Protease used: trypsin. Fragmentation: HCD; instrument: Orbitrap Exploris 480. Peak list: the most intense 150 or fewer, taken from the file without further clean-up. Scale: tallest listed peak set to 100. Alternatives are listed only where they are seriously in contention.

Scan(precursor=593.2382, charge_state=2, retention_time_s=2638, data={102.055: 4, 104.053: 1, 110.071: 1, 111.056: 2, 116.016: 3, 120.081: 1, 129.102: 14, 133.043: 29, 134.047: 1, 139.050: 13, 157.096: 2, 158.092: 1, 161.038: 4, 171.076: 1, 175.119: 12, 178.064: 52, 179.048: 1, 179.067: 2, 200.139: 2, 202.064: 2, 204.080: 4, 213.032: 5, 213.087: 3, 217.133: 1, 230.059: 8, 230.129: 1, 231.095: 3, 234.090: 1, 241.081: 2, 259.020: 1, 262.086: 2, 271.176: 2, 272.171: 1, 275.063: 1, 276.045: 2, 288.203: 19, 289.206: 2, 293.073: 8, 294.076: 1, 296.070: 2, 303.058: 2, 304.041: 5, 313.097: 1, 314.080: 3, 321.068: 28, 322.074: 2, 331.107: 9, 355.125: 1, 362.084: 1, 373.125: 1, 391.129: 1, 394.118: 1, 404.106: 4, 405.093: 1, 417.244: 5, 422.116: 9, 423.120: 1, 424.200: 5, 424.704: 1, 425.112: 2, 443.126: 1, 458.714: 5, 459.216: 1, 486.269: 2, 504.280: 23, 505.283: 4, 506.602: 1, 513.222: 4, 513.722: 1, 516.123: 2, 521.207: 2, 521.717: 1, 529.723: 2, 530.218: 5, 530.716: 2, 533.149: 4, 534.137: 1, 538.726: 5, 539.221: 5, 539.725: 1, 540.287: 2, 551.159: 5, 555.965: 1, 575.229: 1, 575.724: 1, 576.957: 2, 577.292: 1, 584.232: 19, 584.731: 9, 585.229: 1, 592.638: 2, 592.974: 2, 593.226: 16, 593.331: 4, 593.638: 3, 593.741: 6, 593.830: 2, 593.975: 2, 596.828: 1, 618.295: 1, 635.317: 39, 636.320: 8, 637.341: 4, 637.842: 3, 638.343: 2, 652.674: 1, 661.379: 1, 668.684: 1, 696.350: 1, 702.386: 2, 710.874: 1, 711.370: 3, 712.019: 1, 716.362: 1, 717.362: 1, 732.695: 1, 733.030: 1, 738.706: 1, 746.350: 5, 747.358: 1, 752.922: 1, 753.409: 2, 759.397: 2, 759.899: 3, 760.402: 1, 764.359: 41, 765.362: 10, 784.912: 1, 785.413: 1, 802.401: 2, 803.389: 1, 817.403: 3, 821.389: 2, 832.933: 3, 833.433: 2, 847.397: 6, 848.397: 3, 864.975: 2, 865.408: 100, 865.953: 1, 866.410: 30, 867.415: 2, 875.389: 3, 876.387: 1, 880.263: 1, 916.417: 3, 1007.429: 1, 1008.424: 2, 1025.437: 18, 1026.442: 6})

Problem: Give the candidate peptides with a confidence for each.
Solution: C(cam)C(cam)TEMSELR
Reliability: 99%
Other candidates: none close

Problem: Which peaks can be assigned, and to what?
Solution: y7 865.408; y6 764.359; y5 635.317; y7 M+1 866.410; a1 133.043; b2 321.068; y4 504.280; y2 288.203; p-H2O(2+) 584.232; y8 1025.437; y1 175.119; y6 M+1 765.362; p-H2O(2+) M+1 584.731; b3 422.116; a2 293.073; y5 M+1 636.320; y7-H2O 847.397; y8 M+1 1026.442; y7-H2O(2+) 424.200; y3 417.244; b4 551.159; y6-H2O 746.350; y8(2+) 513.222; y4 M+1 505.283; b3-H2O 404.106; imm. E 102.055; b4-H2O 533.149; y7-H2O M+1 848.397; internal TE 231.095; internal TE-H2O 213.087; b2 M+1 322.074; y4-H2O 486.269; y7 M+2 867.415; y8-H2O M+1 1008.424; y2-NH3 271.176; y2 M+1 289.206; internal C(cam)T 262.086; b2-H2O 303.058; internal C(cam)TE 391.129; y6-H2O M+1 747.358; internal C(cam)T-CO 234.090; y8-H2O 1007.429; y8(2+) M+1 513.722; y5-NH3 618.295; p-H2O(2+) M+2 585.229; b3 M+1 423.120; b7-H2O 880.263; a2 M+1 294.076; imm. M 104.053; y1-NH3 158.092; a1 M+1 134.047; a3 394.118; y7-H2O(2+) M+1 424.704

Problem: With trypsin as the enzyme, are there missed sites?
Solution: No missed sites.